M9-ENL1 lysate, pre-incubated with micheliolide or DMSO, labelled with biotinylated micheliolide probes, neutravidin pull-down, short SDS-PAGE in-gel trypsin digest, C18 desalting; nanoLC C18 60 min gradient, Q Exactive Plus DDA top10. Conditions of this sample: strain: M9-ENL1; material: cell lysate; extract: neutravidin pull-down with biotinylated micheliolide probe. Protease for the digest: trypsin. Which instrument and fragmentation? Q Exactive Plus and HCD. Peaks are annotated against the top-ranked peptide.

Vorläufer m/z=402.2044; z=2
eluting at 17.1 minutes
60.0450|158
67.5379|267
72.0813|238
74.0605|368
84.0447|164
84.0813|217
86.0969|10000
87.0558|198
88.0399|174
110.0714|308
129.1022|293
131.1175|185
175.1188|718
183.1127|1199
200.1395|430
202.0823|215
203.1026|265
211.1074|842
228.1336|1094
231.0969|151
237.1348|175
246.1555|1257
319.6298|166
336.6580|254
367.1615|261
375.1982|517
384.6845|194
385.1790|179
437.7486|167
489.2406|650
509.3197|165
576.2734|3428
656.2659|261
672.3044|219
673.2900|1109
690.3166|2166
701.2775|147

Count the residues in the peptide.
7 residues in total.

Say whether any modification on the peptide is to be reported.
The answer is no.

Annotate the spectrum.
S immonium (60.0450), E-H2O immonium (84.0447), L/I immonium (86.0969), N immonium (87.0558), y1 (175.1188), a2 (200.1395), int(NS) (202.0823), b2-NH3 (211.1074), b2 (228.1336), y2 (246.1555), y6-H2O^2 (336.6580), y3 (375.1982), y4 (489.2406), y5 (576.2734), y6-H2O (672.3044), y6-NH3 (673.2900), y6 (690.3166)

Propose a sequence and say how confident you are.
LNSNEAR, 99%